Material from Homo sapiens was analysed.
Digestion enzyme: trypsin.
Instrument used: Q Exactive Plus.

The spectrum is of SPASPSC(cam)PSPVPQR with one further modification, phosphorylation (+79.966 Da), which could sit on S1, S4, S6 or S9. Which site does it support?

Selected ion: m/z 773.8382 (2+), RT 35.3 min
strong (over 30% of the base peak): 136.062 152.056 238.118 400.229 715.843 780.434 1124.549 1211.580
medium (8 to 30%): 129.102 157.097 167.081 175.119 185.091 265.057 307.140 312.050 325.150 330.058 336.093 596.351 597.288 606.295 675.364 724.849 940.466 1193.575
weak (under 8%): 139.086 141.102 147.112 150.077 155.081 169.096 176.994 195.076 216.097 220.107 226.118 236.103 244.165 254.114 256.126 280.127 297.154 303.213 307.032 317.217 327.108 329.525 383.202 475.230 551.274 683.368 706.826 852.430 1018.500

S1 accounts for b2 at 265.057, y11++ at 606.295 and y11 at 1211.580, which S4 cannot do. The modification must be on S1, not on S6, to fit b2 at 265.057, y10 at 1124.549 and y11 at 1211.580. ion(s): y7 at 780.434, y10 at 1124.549 and y11 at 1211.580 | fits: S1 | does not fit: S9. Localized to S1: S(ph)PASPSC(cam)PSPVPQR.

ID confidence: 99%
Interpreted peaks:
ion	m/z
internal-PA-CO	141.102
internal-SP-CO	157.097
b2-H3PO4	167.081
internal-PA	169.096
y1	175.119
internal-SP	185.091
internal-PQ	226.118
b3-H3PO4	238.118
internal-PAS	256.126
b2	265.057
b4-H3PO4	325.150
b3	336.093
y3-NH3	383.202
y3	400.229
y5	596.351
y11-H2O++	597.288
y11++	606.295
precursor-H3PO4++	724.849
y7	780.434
y8	940.466
y10	1124.549
y11-H2O	1193.575
y11	1211.580